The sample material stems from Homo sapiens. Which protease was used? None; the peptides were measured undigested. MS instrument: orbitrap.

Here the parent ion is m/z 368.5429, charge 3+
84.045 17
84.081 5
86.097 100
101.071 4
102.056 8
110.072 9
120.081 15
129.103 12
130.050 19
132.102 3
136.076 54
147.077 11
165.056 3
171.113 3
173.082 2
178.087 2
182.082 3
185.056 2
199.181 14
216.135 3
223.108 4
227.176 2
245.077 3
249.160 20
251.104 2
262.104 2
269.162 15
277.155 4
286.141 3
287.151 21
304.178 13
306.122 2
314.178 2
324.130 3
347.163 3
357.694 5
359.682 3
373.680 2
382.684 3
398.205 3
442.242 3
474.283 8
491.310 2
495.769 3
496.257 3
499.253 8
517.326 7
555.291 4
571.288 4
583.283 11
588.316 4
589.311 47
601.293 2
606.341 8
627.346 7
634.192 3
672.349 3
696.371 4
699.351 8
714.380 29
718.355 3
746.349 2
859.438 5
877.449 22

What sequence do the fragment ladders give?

For the precursor at m/z 368.5429 in charge state 3+, the neutral mass is 1102.607 Da.

y ions read from the C-terminal end; the starting point is water plus a proton (19.018):
y1 132.102: +113.084 = L/I
y2 269.162: +137.060 = H
y3 398.205: +129.043 = E
y4 499.253: +101.048 = T
y5 627.346: +128.093 = K
y6 714.380: +87.034 = S
y7 877.449: +163.069 = Y
Interval from the last y ion to the full peptide (MH+): 226.17 = perhaps L/I + L/I

These singly charged ions give only part of the sequence: <gap 226.17>YSKTEHL. Each L may be isoleucine.

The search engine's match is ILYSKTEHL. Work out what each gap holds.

The gap of 226.17 is IL, calculated 226.168.
The peptide's calculated mass is 1102.602 Da.

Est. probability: 0.99
Assignments: {"y1": 132.102, "y2": 269.162, "y3": 398.205, "y4": 499.253, "y5": 627.346, "y5++": 314.178, "y6": 714.380, "y6++": 357.694, "y7": 877.449, "y8++": 495.769, "b2": 227.176, "y6-H2O": 696.371, "y7-H2O": 859.438, "a2": 199.181, "int. SK": 216.135, "int. YS-CO": 223.108, "int. LY-CO": 249.160, "int. YS": 251.104, "int. LY": 277.155, "int. KTEH": 496.257, "imm(E-H2O)": 84.045, "imm(K-NH3)": 84.081, "imm(L/I)": 86.097, "imm(E)": 102.056, "imm(H)": 110.072, "imm(Y)": 136.076}